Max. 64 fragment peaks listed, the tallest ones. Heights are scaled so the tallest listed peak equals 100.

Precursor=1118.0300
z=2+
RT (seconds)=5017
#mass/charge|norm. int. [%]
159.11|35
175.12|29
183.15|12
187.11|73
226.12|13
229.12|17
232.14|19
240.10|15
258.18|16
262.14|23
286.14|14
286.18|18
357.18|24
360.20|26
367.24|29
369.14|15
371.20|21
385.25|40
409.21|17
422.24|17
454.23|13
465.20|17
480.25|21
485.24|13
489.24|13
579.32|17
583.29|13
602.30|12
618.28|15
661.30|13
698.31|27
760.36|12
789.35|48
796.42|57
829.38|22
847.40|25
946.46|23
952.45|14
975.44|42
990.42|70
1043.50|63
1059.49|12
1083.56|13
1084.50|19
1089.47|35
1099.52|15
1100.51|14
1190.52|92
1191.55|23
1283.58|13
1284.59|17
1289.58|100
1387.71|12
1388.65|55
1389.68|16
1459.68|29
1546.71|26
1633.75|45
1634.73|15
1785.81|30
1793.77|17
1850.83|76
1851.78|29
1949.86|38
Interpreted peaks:
1289.58 y11
1190.52 y10
1850.83 y17
1388.65 y12
789.35 y7
1633.75 y15
975.44 y8
385.25 b3
1949.86 y18
1089.47 y9
159.11 a1
175.12 y1
367.24 b3-H2O
1459.68 y13
360.20 y3
1546.71 y14
847.40 b8
946.46 b9
829.38 b8-H2O
232.14 y2
286.18 b2
1793.77 y16
258.18 a2
618.28 y5
489.24 y4
602.30 b5
Best candidate: K(cm)VVGC(cam)SSAVVTNWGNEEQGR
ID confidence: fair

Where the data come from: The study covers Caenorhabditis elegans and Homo sapiens. Proteolytic enzyme: trypsin. The instrument was Q Exactive HF, and the fragmentation method was HCD.